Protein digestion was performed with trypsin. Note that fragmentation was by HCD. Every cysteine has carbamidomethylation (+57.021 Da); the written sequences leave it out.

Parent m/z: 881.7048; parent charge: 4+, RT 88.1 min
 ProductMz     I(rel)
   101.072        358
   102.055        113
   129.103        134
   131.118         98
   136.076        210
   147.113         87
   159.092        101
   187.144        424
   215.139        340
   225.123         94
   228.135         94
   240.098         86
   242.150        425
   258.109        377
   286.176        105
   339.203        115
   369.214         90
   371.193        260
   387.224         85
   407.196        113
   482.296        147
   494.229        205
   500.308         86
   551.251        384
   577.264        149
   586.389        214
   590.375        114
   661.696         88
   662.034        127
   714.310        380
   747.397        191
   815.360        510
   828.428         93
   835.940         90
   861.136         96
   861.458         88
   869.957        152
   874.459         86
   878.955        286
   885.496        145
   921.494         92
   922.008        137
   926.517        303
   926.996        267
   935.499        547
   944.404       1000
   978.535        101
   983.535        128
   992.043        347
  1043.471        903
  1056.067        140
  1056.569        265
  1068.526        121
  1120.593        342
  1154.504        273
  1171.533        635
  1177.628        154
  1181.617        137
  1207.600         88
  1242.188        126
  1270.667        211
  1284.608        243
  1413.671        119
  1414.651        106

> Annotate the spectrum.
  147.113 y(1) +K
  407.196 y(3) +ME
  494.229 y(4) +S
  551.251 y(5) +G
  714.310 y(6) +Y
  815.360 y(7) +T
  944.404 y(8) +E
  1043.471 y(9) +V
  1171.533 y(10) +Q
  1284.608 y(11) +L
  215.139 b(2) +TL
  286.176 b(3) +A
  387.224 b(4) +T
  500.308 b(5) +I
  885.496 b(8) +KEQ
  1056.569 b(10) +NG
  1270.667 b(12) +DV
  878.955 b(17) 2+
  935.499 b(18) 2+ +I
  992.043 b(19) 2+ +L
  661.696 b(19) 3+
  1056.067 b(20) 2+ +Q
  1120.593 b(21) 2+ +E
  747.397 b(21) 3+
  129.103 y(1)-H2O
  1154.504 y(10)-NH3
  577.264 y(10)-H2O 2+
  369.214 b(4)-H2O
  482.296 b(5)-H2O
  869.957 b(17)-H2O 2+
  983.535 b(19)-NH3 2+
  187.144 a(2)
  228.135 internal-QV
  240.098 internal-EQ-H2O
  242.150 internal-LQ
  258.109 internal-EQ
  371.193 internal-LQE
  101.072 imm(Q)
  102.055 imm(E)
  136.076 imm(Y)
  662.034 b(19) 3+ M+1

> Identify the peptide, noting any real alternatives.
TLATIKEQNGDVKEAASILQELQVETYGSMEK
Probability correct: 0.99

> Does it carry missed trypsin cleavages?
2, on the C-terminal side of K6 and K13.

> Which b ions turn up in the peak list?
b2, b3, b4, b5, b8, b10, b12, b17, b18, b19, b20 and b21.

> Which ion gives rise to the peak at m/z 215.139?
Ion b(2) is the peak at m/z 215.139: the first 2 residues (TL), charge 1+.

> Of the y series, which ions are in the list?
y1, y3, y4, y5, y6, y7, y8, y9, y10 and y11.